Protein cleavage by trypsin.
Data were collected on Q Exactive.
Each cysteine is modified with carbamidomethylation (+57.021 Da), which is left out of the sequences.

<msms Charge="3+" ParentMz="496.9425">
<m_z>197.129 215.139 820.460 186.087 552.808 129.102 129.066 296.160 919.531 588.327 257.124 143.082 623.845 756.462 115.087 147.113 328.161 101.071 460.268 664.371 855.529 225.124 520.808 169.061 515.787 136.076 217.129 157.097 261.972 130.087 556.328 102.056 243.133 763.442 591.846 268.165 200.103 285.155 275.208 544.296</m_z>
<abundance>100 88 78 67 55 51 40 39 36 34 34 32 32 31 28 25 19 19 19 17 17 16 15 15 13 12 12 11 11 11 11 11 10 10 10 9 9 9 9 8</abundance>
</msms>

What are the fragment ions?
147.113: y1; 275.208: y2; 268.165: y4^2; 664.371: y5; 763.442: y6; 820.460: y7; 919.531: y8; 460.268: y8^2; 552.808: y10^2; 588.327: y11^2; 623.845: y12^2; 243.133: b2; 129.102: y1-H2O; 130.087: y1-NH3; 756.462: y7-CH4SO; 855.529: y8-CH4SO; 515.787: y9-NH3^2; 520.808: y10-CH4SO^2; 544.296: y10-NH3^2; 556.328: y11-CH4SO^2; 591.846: y12-CH4SO^2; 225.124: b2-H2O; 296.160: b3-H2O; 102.056: a1; 215.139: a2; 115.087: internal-AA-CO; 129.066: internal-AG; 143.082: internal-AA; 157.097: internal-VG; 186.087: internal-GQ; 200.103: internal-AAG; 257.124: internal-AGQ; 285.155: internal-GQV; 328.161: internal-AAGQ; 101.071: imm Q

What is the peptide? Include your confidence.
1) EIAAGQVGVEM[+15.9949]LKK [high]

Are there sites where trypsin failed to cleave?
The sequence shows 1: after K13.

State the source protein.
DNA-directed RNA polymerase subunit omega (rpoZ, Q2SY71, Burkholderia thailandensis), residues 51 to 64.

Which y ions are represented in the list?
y1, y2, y4, y5, y6, y7, y8, y10, y11 and y12.

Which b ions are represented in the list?
b2.